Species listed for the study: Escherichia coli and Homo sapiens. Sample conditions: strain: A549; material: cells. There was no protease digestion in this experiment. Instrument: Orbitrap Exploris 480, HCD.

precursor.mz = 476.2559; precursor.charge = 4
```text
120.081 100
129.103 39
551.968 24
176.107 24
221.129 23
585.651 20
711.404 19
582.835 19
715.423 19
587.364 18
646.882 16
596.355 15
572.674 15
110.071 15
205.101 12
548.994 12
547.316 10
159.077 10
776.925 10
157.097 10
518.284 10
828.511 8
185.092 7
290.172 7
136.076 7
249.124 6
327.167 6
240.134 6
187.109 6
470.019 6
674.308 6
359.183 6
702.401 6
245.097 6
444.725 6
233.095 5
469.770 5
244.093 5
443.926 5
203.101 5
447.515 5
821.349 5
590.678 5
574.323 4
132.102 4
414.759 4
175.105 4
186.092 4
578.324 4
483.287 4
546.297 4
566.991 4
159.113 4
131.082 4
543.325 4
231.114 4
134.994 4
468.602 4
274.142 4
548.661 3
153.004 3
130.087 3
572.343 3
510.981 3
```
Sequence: FTTMEKAGAHLQGGAKRV (almost certain, 99%)
Modified residues: none | Elemental formula: C82H136N26O24S | Theoretical neutral mass: 1900.9942 Da | Mass error: +0.2 ppm | Cleavages seen: 11 of 17 | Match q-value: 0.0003 | Taxon: Homo sapiens | Residues whose order the peaks leave open: G8-A9, G13-V18
Fragment matches: immonium H 110.07 | immonium F 120.08 | internal-TT-18 185.09 | internal-TT 203.10 | internal-TM-28 205.10 | a2 221.13 | b2-18 231.11 | internal-TM 233.10 | b2 249.12 | y8(2+) 414.76 | y9(2+) 483.29 | y15(3+) 518.28 | y11(2+) 547.32 | y16(3+) 551.97 | y12-17(2+) 574.32 | y12(2+) 582.84 | y17(3+) 585.65 | y6 587.36 | y13(2+) 646.88 | y14-18(2+) 702.40 | y14(2+) 711.40 | y7 715.42 | y15(2+) 776.93 | y8 828.51